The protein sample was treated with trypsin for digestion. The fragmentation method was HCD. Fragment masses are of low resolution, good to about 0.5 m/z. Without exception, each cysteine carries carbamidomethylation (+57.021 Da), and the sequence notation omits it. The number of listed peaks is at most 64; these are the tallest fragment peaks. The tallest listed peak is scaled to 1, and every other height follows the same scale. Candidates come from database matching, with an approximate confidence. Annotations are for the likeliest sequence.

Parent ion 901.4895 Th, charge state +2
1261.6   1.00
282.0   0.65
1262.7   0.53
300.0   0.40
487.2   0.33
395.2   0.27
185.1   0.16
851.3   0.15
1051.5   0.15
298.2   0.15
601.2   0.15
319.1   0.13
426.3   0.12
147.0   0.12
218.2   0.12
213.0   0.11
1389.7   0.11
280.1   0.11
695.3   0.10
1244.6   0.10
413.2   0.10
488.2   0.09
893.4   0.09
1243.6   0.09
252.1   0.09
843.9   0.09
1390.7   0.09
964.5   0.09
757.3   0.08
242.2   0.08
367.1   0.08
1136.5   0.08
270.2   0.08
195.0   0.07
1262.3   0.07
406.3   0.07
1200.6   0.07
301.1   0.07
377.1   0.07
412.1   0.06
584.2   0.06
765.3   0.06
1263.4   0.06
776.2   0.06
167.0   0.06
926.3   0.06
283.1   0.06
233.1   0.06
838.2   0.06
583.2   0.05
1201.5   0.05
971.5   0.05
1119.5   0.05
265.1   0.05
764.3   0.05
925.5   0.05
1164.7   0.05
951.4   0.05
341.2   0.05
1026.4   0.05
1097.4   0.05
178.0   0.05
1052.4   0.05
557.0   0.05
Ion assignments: y(1) at 147.0, a(2) at 185.1, b(2)-H2O at 195.0, b(2) at 213.0, y(2) at 218.2, b(3)-H2O at 282.0, b(3) at 300.0, y(3) at 319.1, b(4)-H2O at 395.2, b(4) at 413.2, y(8)²⁺ at 426.3, y(5) at 487.2, y(5)+i at 488.2, y(6)-NH3 at 584.2, y(6) at 601.2, y(13)²⁺ at 695.3, y(7) at 764.3, y(16)²⁺ at 843.9, y(8) at 851.3, precursor-NH3²⁺ at 893.4, b(9) at 951.4, y(9) at 964.5, y(10) at 1051.5, y(10)+i at 1052.4, y(11) at 1164.7, y(12)-H2O at 1243.6, y(12)-NH3 at 1244.6, y(12) at 1261.6, y(13) at 1389.7, y(13)+i at 1390.7
Peptide: DPSLKPLSISYNPATAK
How sure: high, 99%
Alternatives: n/a
Modified residues: none | Chemical formula: C81H132N20O26 | Share of listed intensity explained: 65% | Cleavages seen: 15 of 16 | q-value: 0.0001